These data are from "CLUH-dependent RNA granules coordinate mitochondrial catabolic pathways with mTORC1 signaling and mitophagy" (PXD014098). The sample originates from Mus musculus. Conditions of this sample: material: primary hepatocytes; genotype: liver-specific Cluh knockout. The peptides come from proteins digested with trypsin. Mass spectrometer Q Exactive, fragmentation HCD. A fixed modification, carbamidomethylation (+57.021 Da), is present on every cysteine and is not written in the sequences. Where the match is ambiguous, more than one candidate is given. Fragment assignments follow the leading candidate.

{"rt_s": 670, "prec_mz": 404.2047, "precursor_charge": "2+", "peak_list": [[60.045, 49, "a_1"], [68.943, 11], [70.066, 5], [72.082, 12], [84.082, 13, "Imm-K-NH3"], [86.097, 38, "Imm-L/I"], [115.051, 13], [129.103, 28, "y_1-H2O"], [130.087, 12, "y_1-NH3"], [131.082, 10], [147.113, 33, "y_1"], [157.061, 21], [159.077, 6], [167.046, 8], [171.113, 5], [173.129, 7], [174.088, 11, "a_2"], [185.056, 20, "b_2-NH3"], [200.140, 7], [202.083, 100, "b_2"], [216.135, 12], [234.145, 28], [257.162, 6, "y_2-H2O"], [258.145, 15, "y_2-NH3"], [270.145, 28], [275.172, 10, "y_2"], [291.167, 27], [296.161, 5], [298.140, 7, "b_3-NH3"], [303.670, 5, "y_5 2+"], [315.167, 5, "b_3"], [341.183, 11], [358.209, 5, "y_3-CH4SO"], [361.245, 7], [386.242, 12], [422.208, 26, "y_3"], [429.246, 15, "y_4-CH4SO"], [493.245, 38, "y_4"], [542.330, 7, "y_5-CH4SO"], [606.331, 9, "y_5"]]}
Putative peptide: SNIAM(ox)QK
Confidence: 99%
PTMs: oxidation on M5
Precursor error: -1.0 ppm
Intensity explained: 66%
Backbone bonds with an ion: 5 of 6
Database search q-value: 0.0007
Organism: Mus musculus
Neutral mass: 806.395 Da